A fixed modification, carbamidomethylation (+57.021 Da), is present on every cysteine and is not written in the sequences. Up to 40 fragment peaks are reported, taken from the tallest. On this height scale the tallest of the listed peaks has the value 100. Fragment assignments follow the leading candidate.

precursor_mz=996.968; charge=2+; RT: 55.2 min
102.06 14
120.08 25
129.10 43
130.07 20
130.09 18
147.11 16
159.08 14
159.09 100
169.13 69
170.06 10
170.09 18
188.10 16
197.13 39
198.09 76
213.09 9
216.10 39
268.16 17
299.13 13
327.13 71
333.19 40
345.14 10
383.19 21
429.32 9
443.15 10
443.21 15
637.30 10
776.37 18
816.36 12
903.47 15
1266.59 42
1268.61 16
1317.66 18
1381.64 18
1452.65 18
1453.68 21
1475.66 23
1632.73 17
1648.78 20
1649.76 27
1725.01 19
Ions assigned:
147.11	y1
333.19	y2
903.47	y6
1266.59	y9
1381.64	y10
1452.65	y11
776.37	y12^2+
1648.78	y13
216.10	b3
345.14	b4
129.10	y1-18
130.09	y1-17
198.09	b3-18
327.13	b4-18
188.10	a3
169.13	internal PV-28
197.13	internal PV
268.16	internal PVA
383.19	internal PVAD
102.06	imm(E)
120.08	imm(F)
159.09	imm(W)
Assignment: GGTEPVADFTDRNNWWK
Confidence in the match: 99%
Modified residues: none
Cleavages seen: 9 of 16
Neutral mass: 1991.921 Da
Order not fixed by the main ion series: G1-T3, F9-D11, R12-W15

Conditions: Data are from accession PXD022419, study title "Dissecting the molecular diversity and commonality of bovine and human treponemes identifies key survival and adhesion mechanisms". The sample was digested using trypsin. Measurements were performed with Q Exactive as the instrument.